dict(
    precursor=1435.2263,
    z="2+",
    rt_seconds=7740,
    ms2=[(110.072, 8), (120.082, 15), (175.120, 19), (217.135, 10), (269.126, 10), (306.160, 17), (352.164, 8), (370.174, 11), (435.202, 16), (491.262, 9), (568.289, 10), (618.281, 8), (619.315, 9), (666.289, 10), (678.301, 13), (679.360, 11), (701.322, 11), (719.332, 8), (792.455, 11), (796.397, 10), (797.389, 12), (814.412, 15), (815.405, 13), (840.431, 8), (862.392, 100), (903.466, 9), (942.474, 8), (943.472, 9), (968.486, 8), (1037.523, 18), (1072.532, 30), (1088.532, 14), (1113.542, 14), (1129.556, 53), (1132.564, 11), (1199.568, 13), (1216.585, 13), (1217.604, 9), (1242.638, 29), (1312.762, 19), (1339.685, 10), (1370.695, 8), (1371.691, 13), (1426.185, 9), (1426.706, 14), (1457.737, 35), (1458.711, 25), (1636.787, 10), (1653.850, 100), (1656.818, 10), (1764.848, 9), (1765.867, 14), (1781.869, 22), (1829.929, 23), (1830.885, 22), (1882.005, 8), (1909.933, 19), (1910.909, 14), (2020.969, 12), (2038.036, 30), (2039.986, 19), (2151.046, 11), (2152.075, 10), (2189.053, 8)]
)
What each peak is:
175.12  y1
306.16  y2
435.20  y3
678.30  y5
862.39  y7
1072.53  y9
1129.56  y10
1242.64  y11
1370.70  y12
1457.74  y13
1653.85  y15
1781.87  y16
1909.93  y17
2038.04  y18
618.28  b6
719.33  b7
1088.53  b10
1216.59  b11
1636.79  y15-NH3
1764.85  y16-NH3
2020.97  y18-NH3
701.32  b7-H2O
814.41  b8-H2O
815.41  b8-NH3
942.47  b9-H2O
1199.57  b11-NH3
1426.19  precursor-H2O^2
1426.71  precursor-NH3^2
269.13  int GPN
370.17  int GPNT
120.08  immonium F
943.47  b9-H2O+i
1371.69  y12+i
Rank 1: TFGPNTTIQQQPVSQLGPLPSGWEMR (confident)
Elemental formula: C127H197N35O39S
Theoretical neutral mass: 2868.4229 Da
Precursor error: +5.3 ppm
Matched intensity: 65%
Backbone bonds with an ion: 16 of 25
Source protein: E3 ubiquitin-protein ligase (RSP5, Q59Y21)
Measured neutral mass: 2868.438 Da
Order not shown by the fragments: T1-T6, P12-V13, P18-L19, P20-S21, G22-W23
Apparently also in the isolation window: FPPHTVINMPALSPTMTQGNIQSWAK, 2+, precursor 1433.73. Ions: y4 491.26, b6 679.36, y8 903.47, b9 1037.52, y17 1829.93

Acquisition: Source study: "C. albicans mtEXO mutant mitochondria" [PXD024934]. Organism(s): Candida albicans. Conditions of this sample: material: isolated mitochondria; extract: FASP trypsin digest. Protease: trypsin. The spectra come from LTQ Orbitrap Elite, and fragmentation was by HCD.